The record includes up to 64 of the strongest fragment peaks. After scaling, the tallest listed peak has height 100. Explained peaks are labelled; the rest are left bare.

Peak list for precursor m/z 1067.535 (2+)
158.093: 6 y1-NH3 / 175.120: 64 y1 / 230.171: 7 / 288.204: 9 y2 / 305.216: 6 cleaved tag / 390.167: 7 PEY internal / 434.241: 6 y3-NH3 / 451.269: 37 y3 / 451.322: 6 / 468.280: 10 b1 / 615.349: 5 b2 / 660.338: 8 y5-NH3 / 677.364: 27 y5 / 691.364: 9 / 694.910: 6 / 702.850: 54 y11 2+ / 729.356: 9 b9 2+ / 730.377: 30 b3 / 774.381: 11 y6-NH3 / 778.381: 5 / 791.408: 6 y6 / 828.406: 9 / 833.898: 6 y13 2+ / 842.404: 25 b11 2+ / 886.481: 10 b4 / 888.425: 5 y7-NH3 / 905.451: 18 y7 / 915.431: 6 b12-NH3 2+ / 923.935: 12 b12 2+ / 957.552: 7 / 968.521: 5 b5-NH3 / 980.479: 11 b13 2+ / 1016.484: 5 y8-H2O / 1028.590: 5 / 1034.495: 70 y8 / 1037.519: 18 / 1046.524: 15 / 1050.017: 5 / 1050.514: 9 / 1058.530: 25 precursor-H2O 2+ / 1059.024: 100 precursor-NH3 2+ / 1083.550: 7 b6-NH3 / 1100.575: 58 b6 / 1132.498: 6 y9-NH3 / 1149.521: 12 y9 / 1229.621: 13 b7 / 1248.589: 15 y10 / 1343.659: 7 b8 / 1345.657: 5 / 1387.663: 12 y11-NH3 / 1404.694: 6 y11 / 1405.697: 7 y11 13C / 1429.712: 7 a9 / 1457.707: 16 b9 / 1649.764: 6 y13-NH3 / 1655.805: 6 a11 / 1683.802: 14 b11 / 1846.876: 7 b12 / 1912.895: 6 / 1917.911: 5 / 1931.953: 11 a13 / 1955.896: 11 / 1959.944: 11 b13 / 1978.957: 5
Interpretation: [TMTpro]-YFDRVDENNPEYLR [very strong]
Explained intensity: 86%
Cleavages seen: 12 of 13
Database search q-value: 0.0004
Protein: Alpha-adducin (Add1, Q9QYC0)
Location: 24-37
Observed mass: 2133.055 Da
Residues whose order the peaks leave open: P10-E11

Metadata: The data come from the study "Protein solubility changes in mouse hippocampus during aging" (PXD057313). The sample was sourced from Mus musculus. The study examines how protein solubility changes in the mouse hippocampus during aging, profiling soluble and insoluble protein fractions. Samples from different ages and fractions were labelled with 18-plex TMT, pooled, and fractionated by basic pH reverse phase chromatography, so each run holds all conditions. Sample conditions: run type: fraction series; material: hippocampus; fraction: 34. Proteins were cut into peptides with trypsin. Instrument: Orbitrap Exploris 480, HCD.